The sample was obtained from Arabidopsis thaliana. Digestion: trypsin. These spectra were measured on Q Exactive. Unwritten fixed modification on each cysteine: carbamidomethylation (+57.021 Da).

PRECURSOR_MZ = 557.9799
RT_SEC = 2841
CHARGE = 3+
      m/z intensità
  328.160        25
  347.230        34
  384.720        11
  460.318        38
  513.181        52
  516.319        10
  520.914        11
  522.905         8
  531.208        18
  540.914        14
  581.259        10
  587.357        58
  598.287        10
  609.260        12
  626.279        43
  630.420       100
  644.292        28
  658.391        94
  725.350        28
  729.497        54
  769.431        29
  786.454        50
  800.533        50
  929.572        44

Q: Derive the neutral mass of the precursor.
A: Computed: 1670.918 Da. Method: (m/z − 1.00728) × 3.

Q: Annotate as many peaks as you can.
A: 347.230 is y3 +ISK | 460.318 is y4 +L | 630.420 is y6 +AV | 729.497 is y7 +V | 800.533 is y8 +A | 929.572 is y9 +E | 531.208 is b5 | 644.292 is b6 +L | 626.279 is b6-H2O | 725.350 is b7-H2O

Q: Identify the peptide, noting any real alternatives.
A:
1. ETENGLVEAVAVLISK [0.99]

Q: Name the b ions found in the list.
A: b5 and b6.

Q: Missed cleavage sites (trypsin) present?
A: No.

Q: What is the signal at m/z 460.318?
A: The ion y4 accounts for m/z 460.318: the last 4 residues (LISK), charge 1+.

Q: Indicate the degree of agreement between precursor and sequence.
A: The theoretical value, m/z 557.9770, yields a relative error of +5.3 ppm.